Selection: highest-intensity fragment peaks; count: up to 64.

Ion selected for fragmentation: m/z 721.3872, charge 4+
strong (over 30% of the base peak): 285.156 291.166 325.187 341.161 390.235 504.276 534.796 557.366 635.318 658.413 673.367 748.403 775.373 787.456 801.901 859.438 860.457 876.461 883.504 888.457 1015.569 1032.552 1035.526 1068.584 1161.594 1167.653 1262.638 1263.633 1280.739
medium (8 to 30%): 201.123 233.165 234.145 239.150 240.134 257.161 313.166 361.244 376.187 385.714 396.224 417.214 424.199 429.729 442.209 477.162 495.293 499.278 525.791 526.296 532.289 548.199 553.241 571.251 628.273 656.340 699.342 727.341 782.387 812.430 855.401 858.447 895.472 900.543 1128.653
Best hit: KQPATFPLNAVIPGWTEGVQLMNVGSK
Match confidence: 0.99
Also possible: none found
Modified residues: none; Share of listed intensity explained: 63%; Bond coverage: 19 of 26; Protein match: Peptidyl-prolyl cis-trans isomerase (fkpA, B6EPR0); Order not shown by the fragments: K1-Q2, P3-T5, P13-W15, G18-V19, S26-K27
Interpreted peaks: 234.15 = y2, 239.15 = b2-H2O, 240.13 = b2-NH3, 257.16 = b2, 285.16 = NAV internal, 291.17 = y3, 325.19 = PLN internal, 341.16 = PGW internal, 385.71 = b7^2, 390.24 = y4, 396.22 = PLNA internal, 417.21 = PATF internal, 429.73 = y8-H2O^2, 442.21 = PGWT internal, 495.29 = PLNAV internal, 499.28 = b9^2, 504.28 = y5, 525.79 = b10-H2O^2, 526.30 = b5, 534.80 = b10^2, 571.25 = PGWTE internal, 628.27 = PGWTEG internal, 635.32 = y6, 656.34 = b6-NH3, 673.37 = b6, 748.40 = y7, 801.90 = y15^2, 858.45 = y16^2, 859.44 = y8-NH3, 876.46 = y8, 883.50 = b8, 1032.55 = y10, 1068.58 = b10, 1161.59 = y11, 1167.65 = b11, 1262.64 = y12, 1280.74 = b12
Apparently also in the isolation window: RFLDENLFLDIETPVLTK, 3+, precursor 721.73. Ions: 361.24 = y3, 532.29 = b4, 557.37 = y5, 658.41 = y6, 775.37 = b6, 787.46 = y7, 888.46 = b7, 900.54 = y8, 1015.57 = y9, 1035.53 = b8, 1128.65 = y10, 1263.63 = b10

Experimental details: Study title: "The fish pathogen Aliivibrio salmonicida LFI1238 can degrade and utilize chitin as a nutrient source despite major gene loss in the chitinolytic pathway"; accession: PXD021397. Organism(s): Aliivibrio salmonicida LFI1238. The sample: strain: LFI1238; medium: minimal medium with 1% beta-chitin as sole carbon source; time: mid-exponential phase. Proteolytic enzyme: trypsin. The fragmentation method was HCD, and the measurements were made on Q Exactive.